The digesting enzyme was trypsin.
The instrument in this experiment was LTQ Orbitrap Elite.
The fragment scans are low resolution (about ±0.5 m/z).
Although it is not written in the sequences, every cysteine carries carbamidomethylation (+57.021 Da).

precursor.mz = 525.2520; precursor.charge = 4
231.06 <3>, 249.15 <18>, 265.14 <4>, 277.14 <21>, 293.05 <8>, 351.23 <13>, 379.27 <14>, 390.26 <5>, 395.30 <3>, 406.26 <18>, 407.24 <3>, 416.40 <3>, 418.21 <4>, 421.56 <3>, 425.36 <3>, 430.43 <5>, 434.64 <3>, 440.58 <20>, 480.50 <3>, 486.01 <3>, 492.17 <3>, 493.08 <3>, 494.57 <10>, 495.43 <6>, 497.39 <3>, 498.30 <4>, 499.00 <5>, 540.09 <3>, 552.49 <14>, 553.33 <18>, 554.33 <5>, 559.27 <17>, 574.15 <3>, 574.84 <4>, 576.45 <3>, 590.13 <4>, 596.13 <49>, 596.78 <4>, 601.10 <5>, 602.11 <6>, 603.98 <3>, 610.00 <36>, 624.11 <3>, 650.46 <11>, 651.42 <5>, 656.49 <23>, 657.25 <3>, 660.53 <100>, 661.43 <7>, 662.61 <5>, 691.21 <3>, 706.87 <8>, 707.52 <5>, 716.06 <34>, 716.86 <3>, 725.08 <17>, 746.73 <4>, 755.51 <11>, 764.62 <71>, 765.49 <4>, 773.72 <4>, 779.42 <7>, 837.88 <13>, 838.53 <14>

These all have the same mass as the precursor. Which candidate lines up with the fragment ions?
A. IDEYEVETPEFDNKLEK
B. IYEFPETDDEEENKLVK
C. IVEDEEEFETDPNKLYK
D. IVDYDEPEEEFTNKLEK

Option B: IYEFPETDDEEENKLVK.

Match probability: 99%
Peak labels:
552.49 y9++
610.00 y10++
660.53 y11++
725.08 y12++
277.14 b2+
406.26 b3+
553.33 b4+
650.46 b5+
779.42 b6+
498.30 b8++
716.06 y12-H2O++
764.62 y13-H2O++
249.15 a2+
407.24 b3+ isotope
554.33 b4+ isotope
651.42 b5+ isotope